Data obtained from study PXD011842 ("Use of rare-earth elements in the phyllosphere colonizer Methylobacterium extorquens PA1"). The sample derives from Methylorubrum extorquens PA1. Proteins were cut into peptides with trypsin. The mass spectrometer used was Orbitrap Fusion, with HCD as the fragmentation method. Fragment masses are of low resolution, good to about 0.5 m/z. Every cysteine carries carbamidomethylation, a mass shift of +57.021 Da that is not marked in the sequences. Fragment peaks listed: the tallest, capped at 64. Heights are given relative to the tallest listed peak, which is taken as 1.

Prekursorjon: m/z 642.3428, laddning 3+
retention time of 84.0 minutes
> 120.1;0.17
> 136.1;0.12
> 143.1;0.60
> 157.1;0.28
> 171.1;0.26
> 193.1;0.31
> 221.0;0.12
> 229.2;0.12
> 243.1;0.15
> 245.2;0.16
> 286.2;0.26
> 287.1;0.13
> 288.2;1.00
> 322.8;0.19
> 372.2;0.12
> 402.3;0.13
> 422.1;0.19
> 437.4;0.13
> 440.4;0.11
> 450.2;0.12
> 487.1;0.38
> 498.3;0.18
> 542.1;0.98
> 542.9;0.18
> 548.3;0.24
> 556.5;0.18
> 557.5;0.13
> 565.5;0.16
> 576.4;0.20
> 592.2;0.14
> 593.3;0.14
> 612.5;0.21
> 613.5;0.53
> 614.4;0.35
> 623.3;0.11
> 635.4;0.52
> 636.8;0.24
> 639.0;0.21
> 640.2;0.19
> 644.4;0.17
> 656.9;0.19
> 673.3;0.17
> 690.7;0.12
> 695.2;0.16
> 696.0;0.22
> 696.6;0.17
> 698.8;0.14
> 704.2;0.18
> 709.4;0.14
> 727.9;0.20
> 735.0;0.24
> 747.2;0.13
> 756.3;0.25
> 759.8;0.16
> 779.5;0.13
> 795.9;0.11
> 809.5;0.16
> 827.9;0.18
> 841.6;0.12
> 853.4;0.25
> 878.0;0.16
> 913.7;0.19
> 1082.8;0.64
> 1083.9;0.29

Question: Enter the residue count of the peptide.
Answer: A total of 16 residues.

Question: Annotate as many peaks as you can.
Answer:
  288.2 y2 +LR
  644.4 y5 +LKD
  322.8 y5^2
  1082.8 y9
  542.1 y9^2
  698.8 y11^2 +QW
  756.3 y12^2 +N
  878.0 y14^2 +DE
  913.7 y15^2 +A
  171.1 b2 +VA
  286.2 b3 +D
  157.1 y1-18
  143.1 a2
  1083.9 y9 M+1

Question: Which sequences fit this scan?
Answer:
1) VADENQWPLIDLKDLR: 0.99

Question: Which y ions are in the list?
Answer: y2, y5, y9, y11, y12, y14 and y15.